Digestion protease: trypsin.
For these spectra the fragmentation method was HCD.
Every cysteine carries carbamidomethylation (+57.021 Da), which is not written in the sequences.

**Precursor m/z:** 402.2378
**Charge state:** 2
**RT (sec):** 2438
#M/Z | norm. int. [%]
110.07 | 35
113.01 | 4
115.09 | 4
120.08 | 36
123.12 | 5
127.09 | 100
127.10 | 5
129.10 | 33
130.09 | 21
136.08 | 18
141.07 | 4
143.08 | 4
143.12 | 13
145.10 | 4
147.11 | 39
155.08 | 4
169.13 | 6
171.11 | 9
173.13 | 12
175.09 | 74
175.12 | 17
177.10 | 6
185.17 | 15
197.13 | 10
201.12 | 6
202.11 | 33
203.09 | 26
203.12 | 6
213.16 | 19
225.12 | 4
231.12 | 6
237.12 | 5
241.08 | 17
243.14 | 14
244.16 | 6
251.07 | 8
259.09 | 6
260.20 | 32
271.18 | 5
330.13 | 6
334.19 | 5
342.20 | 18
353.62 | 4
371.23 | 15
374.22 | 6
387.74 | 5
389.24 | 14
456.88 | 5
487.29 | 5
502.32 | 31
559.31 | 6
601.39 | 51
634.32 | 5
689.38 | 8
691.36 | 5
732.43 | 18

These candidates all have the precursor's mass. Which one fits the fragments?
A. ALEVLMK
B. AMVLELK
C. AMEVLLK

Candidate B. A count of matched b and y ions gives 2 for A, 7 for B and 5 for C.

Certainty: firm
Fragment annotation: 147.11 = y1; 260.20 = y2; 389.24 = y3; 502.32 = y4; 601.39 = y5; 732.43 = y6; 203.09 = b2; 129.10 = y1-H2O; 130.09 = y1-NH3; 371.23 = y3-H2O; 175.09 = a2; 342.20 = VLE internal